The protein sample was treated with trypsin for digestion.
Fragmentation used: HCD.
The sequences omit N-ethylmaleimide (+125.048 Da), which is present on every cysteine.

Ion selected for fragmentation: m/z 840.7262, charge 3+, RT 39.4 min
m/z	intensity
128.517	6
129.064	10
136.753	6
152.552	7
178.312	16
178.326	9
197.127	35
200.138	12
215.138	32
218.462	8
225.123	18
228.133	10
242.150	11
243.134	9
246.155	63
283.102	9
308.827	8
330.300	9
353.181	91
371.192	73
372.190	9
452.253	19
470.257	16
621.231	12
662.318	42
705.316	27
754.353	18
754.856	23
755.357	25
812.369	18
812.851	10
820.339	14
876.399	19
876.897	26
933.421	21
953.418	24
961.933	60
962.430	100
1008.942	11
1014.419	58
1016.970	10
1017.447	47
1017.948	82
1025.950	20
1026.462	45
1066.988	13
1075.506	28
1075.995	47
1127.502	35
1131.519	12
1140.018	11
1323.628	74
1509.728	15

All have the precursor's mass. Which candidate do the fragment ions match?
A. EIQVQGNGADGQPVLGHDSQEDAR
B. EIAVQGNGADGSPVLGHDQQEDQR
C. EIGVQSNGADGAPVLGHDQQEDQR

A, EIQVQGNGADGQPVLGHDSQEDAR.

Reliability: 0.99
Peak labels:
962.43  y19^2 iso1
353.18  b3-H2O
1017.95  y20-NH3^2 iso1
1323.63  y12
371.19  b3
246.16  y2
961.93  y19^2
1014.42  y9
1017.45  y20-NH3^2
662.32  y12^2
197.13  internal PV
1127.50  y10
215.14  a2
1075.51  y21^2
705.32  y6
876.90  y17^2 iso1
755.36  y14^2 iso1
953.42  y19-NH3^2
754.86  y14^2
933.42  y18^2
1025.95  y20^2
452.25  b4-H2O
876.40  y17^2
225.12  b2-H2O
812.37  y15^2
470.26  b4
820.34  y7
1066.99  y21-NH3^2
200.14  internal QV-CO
242.15  internal IQ
1016.97  y20-H2O^2
129.06  internal GA
228.13  internal QV
243.13  b2